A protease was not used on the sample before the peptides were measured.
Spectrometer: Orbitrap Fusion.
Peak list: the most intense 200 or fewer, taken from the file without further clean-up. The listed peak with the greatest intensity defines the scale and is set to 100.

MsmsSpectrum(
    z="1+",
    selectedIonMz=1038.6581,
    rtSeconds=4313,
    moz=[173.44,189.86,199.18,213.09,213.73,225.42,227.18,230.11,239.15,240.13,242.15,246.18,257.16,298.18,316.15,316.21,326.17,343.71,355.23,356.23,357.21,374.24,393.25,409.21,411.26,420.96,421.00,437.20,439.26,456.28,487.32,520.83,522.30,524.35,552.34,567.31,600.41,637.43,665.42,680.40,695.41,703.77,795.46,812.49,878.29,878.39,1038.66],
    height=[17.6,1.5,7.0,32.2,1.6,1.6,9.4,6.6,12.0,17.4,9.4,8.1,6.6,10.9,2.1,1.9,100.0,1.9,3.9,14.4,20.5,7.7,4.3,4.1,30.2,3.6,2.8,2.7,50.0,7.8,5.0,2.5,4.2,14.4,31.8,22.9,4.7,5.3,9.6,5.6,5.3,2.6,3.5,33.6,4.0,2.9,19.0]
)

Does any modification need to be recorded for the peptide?
No, there is none to report.

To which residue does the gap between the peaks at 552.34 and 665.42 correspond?
The gap equals 113.08 and corresponds to leucine or isoleucine (L/I), which has a residue mass of 113.08.

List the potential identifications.
LLPDLIQKV
Conf.: almost certain, 99%

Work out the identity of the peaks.
m/z 199.18: a2
m/z 227.18: b2
m/z 246.18: y2
m/z 326.17: LPD internal
m/z 355.23: LIQ internal
m/z 356.23: y3-H2O
m/z 374.24: y3
m/z 411.26: a4
m/z 439.26: b4
m/z 487.32: y4
m/z 524.35: a5
m/z 552.34: b5
m/z 567.31: PDLIQ internal
m/z 600.41: y5
m/z 637.43: a6
m/z 665.42: b6
m/z 695.41: PDLIQK internal
m/z 795.46: y7-NH3
m/z 812.49: y7
m/z 1038.66: prec